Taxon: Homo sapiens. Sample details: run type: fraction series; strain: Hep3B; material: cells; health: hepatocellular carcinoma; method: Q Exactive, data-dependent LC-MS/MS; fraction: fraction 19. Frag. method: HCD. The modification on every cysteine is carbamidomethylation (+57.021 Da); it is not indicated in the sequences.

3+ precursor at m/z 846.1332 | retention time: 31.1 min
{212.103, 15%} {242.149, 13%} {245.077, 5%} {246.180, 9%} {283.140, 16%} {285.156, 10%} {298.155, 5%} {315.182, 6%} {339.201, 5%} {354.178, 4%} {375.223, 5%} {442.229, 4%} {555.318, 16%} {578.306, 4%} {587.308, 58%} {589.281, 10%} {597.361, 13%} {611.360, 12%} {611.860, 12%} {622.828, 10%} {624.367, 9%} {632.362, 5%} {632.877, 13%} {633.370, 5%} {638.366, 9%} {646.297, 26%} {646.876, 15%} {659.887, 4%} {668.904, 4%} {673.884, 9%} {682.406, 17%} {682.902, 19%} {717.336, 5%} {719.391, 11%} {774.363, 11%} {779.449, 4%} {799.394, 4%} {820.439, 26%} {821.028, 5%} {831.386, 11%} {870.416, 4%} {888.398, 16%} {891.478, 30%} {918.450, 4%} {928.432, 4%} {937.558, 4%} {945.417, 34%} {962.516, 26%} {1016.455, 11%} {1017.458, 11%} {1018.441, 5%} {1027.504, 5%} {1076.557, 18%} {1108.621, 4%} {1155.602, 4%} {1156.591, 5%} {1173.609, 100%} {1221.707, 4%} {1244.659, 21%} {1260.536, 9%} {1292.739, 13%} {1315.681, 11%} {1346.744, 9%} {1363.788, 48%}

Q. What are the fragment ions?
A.
246.180: y2
375.223: y3
632.362: y6
719.391: y7
820.439: y8
891.478: y9
962.516: y10
1076.557: y11
1173.609: y12
587.308: y12(2+)
1244.659: y13
622.828: y13(2+)
1315.681: y14
315.182: b2
937.558: b8
1108.621: b10
1221.707: b11
611.360: b11(2+)
1292.739: b12
646.876: b12(2+)
1363.788: b13
1155.602: y12-H2O
1156.591: y12-NH3
578.306: y12-H2O(2+)
298.155: b2-NH3
638.366: b12-NH3(2+)
1346.744: b13-NH3
673.884: b13-NH3(2+)
212.103: PN internal
242.149: LQ internal
283.140: APN internal
285.156: QGV internal
339.201: PLQ internal
354.178: AAPN internal
611.860: b11(2+) isotope

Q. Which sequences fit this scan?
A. KWKPLQGVGNLAAPNAATSSAVEVK (99%)

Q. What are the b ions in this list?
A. b2, b8, b10, b11, b12 and b13.

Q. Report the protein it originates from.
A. NK-tumor recognition protein (NKTR, P30414), residues 1225 to 1249.